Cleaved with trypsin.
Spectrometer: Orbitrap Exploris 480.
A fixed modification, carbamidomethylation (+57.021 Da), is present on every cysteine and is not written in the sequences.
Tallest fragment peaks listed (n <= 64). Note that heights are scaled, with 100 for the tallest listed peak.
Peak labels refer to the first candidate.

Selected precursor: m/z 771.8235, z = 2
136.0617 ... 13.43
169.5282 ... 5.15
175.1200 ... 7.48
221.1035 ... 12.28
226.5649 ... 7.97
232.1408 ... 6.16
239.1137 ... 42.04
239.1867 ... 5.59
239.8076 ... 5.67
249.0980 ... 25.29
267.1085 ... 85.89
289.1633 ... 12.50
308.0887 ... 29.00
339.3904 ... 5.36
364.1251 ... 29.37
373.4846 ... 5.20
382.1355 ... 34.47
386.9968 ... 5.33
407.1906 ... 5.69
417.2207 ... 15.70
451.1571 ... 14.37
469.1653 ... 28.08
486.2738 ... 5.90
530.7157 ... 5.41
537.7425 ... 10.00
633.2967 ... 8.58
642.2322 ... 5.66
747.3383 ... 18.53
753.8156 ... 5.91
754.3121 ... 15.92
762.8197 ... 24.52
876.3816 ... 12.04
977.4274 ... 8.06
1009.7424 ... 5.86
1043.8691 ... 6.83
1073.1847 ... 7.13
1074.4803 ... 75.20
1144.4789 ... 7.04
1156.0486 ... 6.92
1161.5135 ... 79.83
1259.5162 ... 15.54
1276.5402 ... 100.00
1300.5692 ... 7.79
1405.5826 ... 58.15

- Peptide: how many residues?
  It contains 14 residues.

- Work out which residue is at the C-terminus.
  Arginine, R.

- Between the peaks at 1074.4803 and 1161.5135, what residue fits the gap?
  The gap comes to 87.0332. The residue that fits is serine (S), residue mass 87.0320.

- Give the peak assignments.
  175.1200 y1; 232.1408 y2; 239.1137 a2; 249.0980 b2-H2O; 267.1085 b2; 289.1633 y3; 364.1251 b3-H2O; 382.1355 b3; 417.2207 y4; 451.1571 b4-H2O; 469.1653 b4; 537.7425 y10^2; 633.2967 y6; 747.3383 y7; 762.8197 parent-H2O^2; 876.3816 y8; 977.4274 y9; 1074.4803 y10; 1144.4789 y11-NH3; 1161.5135 y11; 1259.5162 y12-NH3; 1276.5402 y12; 1405.5826 y13

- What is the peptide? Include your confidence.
  HEDSPTENSEQGGR - near certain

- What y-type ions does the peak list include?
  y1, y2, y3, y4, y6, y7, y8, y9, y10, y11, y12 and y13.

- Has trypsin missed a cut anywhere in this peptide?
  None were missed.